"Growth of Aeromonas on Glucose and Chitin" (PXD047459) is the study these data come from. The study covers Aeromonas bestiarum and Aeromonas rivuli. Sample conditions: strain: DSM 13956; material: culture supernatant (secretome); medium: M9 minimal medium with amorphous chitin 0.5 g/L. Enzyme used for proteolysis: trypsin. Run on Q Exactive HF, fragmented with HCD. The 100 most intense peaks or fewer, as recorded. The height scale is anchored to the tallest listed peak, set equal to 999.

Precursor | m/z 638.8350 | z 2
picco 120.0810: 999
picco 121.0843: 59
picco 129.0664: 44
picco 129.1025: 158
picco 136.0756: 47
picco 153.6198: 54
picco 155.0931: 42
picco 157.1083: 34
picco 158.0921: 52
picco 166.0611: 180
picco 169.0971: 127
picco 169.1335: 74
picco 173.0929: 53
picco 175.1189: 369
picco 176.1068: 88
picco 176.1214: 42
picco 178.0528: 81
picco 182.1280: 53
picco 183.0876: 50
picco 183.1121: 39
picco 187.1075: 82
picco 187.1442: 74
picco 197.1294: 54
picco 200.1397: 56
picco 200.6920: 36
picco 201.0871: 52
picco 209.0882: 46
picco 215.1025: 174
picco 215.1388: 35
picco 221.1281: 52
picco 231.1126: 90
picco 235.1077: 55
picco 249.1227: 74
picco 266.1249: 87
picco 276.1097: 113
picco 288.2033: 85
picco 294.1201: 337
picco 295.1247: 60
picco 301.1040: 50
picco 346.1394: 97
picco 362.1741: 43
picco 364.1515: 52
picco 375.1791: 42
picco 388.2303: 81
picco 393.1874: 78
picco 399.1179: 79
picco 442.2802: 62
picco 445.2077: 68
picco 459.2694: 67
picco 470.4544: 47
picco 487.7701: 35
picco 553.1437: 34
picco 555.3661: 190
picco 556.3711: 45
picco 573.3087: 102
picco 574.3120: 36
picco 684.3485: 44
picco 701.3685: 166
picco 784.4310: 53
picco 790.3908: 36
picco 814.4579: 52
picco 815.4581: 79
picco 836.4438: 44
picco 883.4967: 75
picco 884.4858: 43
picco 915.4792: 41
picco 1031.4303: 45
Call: VDFTIQNAGGVR (0.99)
Formula: C55H89N17O18
Calculated mass: 1275.6571 Da
Precursor error: -1.3 ppm
Neutral mass: 1275.655 Da
Peak labels: 120.0810: immonium F, 121.0843: immonium F isotope, 157.1083: y1-H2O, 158.0921: y1-NH3, 175.1189: y1, 176.1214: y1 isotope, 187.1075: a2, 215.1025: b2, 346.1394: internal DFT-H2O, 362.1741: b3, 364.1515: internal DFT, 388.2303: y4, 445.2077: b4-H2O, 459.2694: y5, 573.3087: y6, 574.3120: y6 isotope, 684.3485: y7-NH3, 701.3685: y7, 814.4579: y8